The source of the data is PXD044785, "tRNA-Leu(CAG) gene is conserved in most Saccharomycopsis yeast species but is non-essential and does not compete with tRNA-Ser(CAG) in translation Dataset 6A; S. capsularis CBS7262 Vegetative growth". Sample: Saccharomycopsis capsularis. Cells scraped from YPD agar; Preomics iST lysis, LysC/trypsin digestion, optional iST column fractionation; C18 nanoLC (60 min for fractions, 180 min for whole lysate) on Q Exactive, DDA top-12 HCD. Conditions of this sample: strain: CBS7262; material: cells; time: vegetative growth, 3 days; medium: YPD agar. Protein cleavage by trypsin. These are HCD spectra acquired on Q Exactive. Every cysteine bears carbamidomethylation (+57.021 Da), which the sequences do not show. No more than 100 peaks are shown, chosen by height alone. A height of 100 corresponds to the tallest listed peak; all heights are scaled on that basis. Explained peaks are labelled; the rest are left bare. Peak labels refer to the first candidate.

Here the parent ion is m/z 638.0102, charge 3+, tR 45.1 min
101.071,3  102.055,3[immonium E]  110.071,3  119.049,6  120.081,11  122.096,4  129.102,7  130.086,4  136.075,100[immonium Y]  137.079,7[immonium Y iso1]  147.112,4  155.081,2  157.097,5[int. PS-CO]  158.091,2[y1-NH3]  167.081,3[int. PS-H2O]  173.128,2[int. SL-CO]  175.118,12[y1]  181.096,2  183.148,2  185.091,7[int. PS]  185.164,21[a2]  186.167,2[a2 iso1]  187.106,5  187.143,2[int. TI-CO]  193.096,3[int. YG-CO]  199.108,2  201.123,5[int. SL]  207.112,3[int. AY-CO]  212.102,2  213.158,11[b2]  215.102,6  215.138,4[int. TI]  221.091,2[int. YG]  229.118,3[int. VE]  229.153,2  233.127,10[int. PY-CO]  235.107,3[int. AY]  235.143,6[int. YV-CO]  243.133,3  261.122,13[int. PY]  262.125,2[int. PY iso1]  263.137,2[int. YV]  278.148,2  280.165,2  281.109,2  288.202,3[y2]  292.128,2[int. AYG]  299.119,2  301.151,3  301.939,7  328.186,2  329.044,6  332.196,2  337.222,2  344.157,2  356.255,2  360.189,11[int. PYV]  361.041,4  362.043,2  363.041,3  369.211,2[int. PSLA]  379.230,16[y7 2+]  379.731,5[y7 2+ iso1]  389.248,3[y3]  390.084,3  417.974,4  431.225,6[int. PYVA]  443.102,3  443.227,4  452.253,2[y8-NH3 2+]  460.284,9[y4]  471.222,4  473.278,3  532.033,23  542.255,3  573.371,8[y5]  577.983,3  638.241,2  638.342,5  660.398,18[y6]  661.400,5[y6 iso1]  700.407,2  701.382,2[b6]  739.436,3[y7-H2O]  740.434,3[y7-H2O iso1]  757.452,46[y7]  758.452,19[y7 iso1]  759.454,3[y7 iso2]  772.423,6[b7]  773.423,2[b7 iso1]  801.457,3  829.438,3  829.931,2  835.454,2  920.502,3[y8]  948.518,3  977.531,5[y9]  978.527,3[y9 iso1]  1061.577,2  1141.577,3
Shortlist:
#1 LVEPYVAYGYPSLATIR | near certain
Modifications: none
Intensity explained: 69%
Cleavages seen: 12 of 16
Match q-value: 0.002
Source protein: Ribosomal 60S subunit protein L7A (DASC09_000330, A0AAV5QD89)
Order taken from the database: L1-V2, E3-V6